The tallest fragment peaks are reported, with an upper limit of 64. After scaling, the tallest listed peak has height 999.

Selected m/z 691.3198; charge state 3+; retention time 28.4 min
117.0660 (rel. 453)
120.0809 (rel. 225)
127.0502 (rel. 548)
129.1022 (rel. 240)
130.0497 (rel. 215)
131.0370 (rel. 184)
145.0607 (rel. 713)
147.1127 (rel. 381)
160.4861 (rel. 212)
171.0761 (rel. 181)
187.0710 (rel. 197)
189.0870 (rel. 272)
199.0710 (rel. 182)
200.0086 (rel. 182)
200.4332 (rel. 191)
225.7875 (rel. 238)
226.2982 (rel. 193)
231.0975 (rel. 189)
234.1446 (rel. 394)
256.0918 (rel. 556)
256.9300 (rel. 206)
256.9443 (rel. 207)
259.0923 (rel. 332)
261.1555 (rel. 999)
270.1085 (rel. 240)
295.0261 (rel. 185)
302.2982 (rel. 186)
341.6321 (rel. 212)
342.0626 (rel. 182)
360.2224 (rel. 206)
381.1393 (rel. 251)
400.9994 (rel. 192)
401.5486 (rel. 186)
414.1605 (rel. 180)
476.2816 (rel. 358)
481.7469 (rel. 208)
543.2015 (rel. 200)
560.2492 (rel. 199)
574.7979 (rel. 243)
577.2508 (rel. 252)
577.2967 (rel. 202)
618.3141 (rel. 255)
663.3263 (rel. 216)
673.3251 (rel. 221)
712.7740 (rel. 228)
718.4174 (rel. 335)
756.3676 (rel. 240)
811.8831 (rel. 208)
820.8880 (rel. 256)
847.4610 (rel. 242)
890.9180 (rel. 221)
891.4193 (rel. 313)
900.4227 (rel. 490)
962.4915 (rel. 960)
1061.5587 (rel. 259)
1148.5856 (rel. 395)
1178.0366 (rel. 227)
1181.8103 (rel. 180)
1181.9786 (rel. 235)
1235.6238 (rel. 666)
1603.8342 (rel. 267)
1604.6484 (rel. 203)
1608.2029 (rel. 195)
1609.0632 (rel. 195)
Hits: {"GSEGTEEFSSVDEK[+114.0429]K[+114.0429]SK": 0.85, "none of these": 0.15}
Mass error: +1.6 ppm
Share of listed intensity explained: 53%
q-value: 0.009
Neutral mass: 2070.938 Da
Order not fixed by the main ion series: G1-S2, E3-T5, E7-F8
Fragment ions:
117.0660 (rel. 453) (a2)
120.0809 (rel. 225) (imm F)
127.0502 (rel. 548) (b2-18)
129.1022 (rel. 240) (y1-18)
130.0497 (rel. 215) (none)
131.0370 (rel. 184) (none)
145.0607 (rel. 713) (b2)
147.1127 (rel. 381) (y1)
160.4861 (rel. 212) (none)
171.0761 (rel. 181) (none)
187.0710 (rel. 197) (int. EG)
189.0870 (rel. 272) (none)
199.0710 (rel. 182) (none)
200.0086 (rel. 182) (none)
200.4332 (rel. 191) (none)
225.7875 (rel. 238) (none)
226.2982 (rel. 193) (none)
231.0975 (rel. 189) (int. TE)
234.1446 (rel. 394) (y2)
256.0918 (rel. 556) (b3-18)
256.9300 (rel. 206) (none)
256.9443 (rel. 207) (none)
259.0923 (rel. 332) (int. EE)
261.1555 (rel. 999) (none)
270.1085 (rel. 240) (none)
295.0261 (rel. 185) (none)
302.2982 (rel. 186) (none)
341.6321 (rel. 212) (none)
342.0626 (rel. 182) (none)
360.2224 (rel. 206) (none)
381.1393 (rel. 251) (none)
400.9994 (rel. 192) (none)
401.5486 (rel. 186) (none)
414.1605 (rel. 180) (b5-18)
476.2816 (rel. 358) (y3)
481.7469 (rel. 208) (y6^2+)
543.2015 (rel. 200) (b6-18)
560.2492 (rel. 199) (none)
574.7979 (rel. 243) (y8^2+)
577.2508 (rel. 252) (none)
577.2967 (rel. 202) (none)
618.3141 (rel. 255) (y9^2+)
663.3263 (rel. 216) (none)
673.3251 (rel. 221) (none)
712.7740 (rel. 228) (none)
718.4174 (rel. 335) (y4)
756.3676 (rel. 240) (y11^2+)
811.8831 (rel. 208) (y12-18^2+)
820.8880 (rel. 256) (y12^2+)
847.4610 (rel. 242) (y5)
890.9180 (rel. 221) (y14-18^2+)
891.4193 (rel. 313) (y14-17^2+)
900.4227 (rel. 490) (none)
962.4915 (rel. 960) (y6)
1061.5587 (rel. 259) (y7)
1148.5856 (rel. 395) (y8)
1178.0366 (rel. 227) (none)
1181.8103 (rel. 180) (none)
1181.9786 (rel. 235) (none)
1235.6238 (rel. 666) (y9)
1603.8342 (rel. 267) (none)
1604.6484 (rel. 203) (none)
1608.2029 (rel. 195) (none)
1609.0632 (rel. 195) (none)

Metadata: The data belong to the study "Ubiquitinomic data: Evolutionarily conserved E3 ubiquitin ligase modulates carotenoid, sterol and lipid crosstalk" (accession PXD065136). The sample material stems from Phaffia rhodozyma. The digestion used trypsin. The instrument in this experiment was Q Exactive HF-X; ions were fragmented by HCD.